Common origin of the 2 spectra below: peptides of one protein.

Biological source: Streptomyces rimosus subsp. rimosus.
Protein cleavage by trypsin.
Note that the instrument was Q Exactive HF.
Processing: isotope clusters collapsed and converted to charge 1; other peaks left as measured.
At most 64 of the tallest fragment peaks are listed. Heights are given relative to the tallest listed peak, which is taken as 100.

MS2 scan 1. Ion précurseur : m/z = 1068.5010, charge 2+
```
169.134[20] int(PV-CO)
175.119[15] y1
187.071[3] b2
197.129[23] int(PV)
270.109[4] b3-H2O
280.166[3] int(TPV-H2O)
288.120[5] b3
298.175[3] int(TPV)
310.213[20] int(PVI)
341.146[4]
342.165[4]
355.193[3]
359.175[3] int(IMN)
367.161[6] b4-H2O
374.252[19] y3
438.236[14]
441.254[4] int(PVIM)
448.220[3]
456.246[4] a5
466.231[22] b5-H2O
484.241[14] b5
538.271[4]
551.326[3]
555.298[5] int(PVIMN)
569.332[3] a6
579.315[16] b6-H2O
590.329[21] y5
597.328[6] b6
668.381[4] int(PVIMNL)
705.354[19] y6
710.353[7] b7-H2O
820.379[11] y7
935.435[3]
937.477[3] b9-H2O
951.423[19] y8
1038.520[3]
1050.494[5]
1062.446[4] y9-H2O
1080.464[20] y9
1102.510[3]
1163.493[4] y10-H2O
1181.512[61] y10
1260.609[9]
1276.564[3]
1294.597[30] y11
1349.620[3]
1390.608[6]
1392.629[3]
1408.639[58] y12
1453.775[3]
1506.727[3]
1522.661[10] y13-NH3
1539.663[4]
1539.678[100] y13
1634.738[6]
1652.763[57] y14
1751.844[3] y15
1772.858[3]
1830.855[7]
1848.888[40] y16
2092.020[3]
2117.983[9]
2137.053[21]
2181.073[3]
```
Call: EGTPVIMNLTEMDDTDAKR
ID confidence: 99%
Other contenders: nothing close

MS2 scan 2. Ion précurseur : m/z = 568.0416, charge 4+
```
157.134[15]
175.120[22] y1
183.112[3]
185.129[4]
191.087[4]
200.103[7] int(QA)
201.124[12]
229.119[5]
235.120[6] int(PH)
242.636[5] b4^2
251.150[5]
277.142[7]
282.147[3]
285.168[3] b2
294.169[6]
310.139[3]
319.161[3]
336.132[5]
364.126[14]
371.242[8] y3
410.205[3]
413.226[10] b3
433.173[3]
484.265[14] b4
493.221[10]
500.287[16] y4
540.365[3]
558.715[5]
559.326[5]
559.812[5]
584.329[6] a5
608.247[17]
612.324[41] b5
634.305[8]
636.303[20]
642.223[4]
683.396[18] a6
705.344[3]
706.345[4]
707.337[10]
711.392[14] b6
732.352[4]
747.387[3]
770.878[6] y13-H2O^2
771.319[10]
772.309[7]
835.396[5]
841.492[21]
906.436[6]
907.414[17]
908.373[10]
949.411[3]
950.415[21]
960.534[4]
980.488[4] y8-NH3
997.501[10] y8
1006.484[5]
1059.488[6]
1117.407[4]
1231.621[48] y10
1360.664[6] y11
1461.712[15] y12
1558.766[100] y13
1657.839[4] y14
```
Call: RQQAQVPTEPHPERDEPVR
ID confidence: 99%
Other contenders: nothing close

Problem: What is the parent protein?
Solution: Cell division protein SepF (sepF2, A0ABY3Z9D7).

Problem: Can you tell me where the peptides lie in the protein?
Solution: RQQAQVPTEPHPERDEPVR (44-62), EGTPVIMNLTEMDDTDAKR (138-156).

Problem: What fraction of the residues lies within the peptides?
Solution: Out of 206 residues, 38; that is 18%.